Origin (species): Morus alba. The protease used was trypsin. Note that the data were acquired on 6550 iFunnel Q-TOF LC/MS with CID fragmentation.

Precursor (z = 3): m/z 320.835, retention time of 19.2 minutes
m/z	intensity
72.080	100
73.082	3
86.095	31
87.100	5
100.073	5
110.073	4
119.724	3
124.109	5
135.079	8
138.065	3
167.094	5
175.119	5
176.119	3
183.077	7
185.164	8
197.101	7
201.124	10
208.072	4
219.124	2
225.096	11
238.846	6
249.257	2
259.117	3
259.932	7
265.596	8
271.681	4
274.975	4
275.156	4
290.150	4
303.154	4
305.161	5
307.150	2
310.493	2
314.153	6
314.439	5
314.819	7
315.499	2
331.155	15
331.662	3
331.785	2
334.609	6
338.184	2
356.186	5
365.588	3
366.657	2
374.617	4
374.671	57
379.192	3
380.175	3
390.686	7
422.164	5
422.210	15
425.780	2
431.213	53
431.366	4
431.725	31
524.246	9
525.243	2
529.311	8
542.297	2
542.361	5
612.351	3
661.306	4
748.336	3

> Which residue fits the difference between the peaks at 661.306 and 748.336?
The spacing of 87.030 matches serine (S), whose residue mass is 87.032.

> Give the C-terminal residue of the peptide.
Arginine, symbol R.

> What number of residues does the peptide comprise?
8 residues in total.

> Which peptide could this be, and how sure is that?
VLSHSFDR
Probability: 99%
Other possibilities: none close

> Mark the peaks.
72.080 imm(V)
73.082 imm(V) iso1
86.095 imm(L/I)
87.100 imm(L/I) iso1
110.073 imm(H)
175.119 y1
185.164 a2
197.101 SH-28 internal
201.124 LS internal
225.096 SH internal
331.155 y5^2
338.184 LSH internal
374.671 y6^2
422.210 y7-18^2
431.213 y7^2
524.246 y4
661.306 y5
748.336 y6

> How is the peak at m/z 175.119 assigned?
Ion: y1. m/z: 175.119. Corresponds to the last residue (R), charge 1+.